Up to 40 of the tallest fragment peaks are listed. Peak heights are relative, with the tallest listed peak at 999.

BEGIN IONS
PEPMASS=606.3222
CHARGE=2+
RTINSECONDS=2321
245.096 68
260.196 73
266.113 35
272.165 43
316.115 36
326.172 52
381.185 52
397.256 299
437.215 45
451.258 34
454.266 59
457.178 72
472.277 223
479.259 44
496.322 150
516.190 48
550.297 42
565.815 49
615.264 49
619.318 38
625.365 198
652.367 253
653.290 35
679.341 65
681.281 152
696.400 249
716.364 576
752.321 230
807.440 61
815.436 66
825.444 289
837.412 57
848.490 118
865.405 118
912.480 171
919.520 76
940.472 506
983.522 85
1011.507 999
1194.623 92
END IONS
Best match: SLADEAEVHLK - 0.99
Modified residues: none | Chemical formula: C52H86N14O19 | Intensity explained: 50% | Backbone bonds with an ion: 8 of 10 | Organism: Homo sapiens | Order not shown by the fragments: S1-L2, L10-K11
Peak labels:
mz,ion
260.20,y2
316.12,internal ADE
397.26,y3
437.22,internal AEVH
479.26,internal EVHL
496.32,y4
625.37,y5
696.40,y6
807.44,y7-H2O
825.44,y7
940.47,y8
1011.51,y9

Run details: This sample is of Homo sapiens origin. Recorded for this sample: material: cerebral cortex; clinical group: Alzheimer disease; extract: sarkosyl-insoluble fraction. Protease: trypsin. Data were collected on timsTOF Pro.